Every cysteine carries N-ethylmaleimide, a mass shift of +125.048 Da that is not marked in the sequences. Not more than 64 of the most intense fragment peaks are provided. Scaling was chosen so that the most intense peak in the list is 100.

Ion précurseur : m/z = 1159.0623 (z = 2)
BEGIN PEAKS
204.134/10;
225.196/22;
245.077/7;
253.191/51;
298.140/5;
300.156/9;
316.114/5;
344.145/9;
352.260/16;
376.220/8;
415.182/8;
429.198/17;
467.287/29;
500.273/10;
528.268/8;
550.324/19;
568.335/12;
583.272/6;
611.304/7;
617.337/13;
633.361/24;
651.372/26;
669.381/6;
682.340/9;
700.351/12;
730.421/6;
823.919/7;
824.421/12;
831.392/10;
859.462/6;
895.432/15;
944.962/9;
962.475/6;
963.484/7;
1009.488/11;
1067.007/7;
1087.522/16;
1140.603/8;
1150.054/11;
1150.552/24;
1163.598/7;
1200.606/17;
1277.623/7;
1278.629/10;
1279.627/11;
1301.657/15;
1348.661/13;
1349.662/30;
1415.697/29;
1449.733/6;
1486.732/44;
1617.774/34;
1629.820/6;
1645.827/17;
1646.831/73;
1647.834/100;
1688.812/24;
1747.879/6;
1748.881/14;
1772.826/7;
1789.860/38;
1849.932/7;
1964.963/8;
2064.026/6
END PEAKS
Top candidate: LADEVTAMANTLCELRQEGK
Confidence: 99%
Lower-ranked matches: none found
Modified residues: only the fixed ones
Molecular formula: C96H161N27O35S2
Calculated monoisotopic mass: 2316.1090 Da
Precursor error: +0.5 ppm
Protein: Vinculin (Vinc, O46037)
Neutral mass: 2316.110 Da
Assigned peaks: 204.134 y2, 300.156 b3, 316.114 ADE internal, 344.145 DEV internal, 415.182 ADEV internal, 429.198 b4, 500.273 a5, 528.268 b5, 611.304 b6-H2O, 617.337 y5, 682.340 b7-H2O, 700.351 b7, 730.421 y6, 831.392 b8, 859.462 y7, 895.432 y15 2+, 944.962 y16 2+, 1009.488 y17 2+, 1067.007 y18 2+, 1087.522 y8, 1150.054 prec-H2O 2+, 1150.552 prec-NH3 2+, 1200.606 y9, 1301.657 y10, 1415.697 y11, 1486.732 y12, 1617.774 y13, 1688.812 y14, 1772.826 y15-NH3, 1789.860 y15

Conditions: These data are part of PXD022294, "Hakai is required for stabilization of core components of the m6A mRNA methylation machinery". The sample was prepared from Drosophila melanogaster. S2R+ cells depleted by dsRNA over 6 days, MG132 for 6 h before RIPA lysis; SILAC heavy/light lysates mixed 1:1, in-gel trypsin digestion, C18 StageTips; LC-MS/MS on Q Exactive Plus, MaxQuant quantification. Recorded for this sample: strain: S2R+; material: cells; genotype: control knockdown (lacZ dsRNA). Protease: trypsin. The fragmentation method was HCD, and the measurements were made on Q Exactive Plus.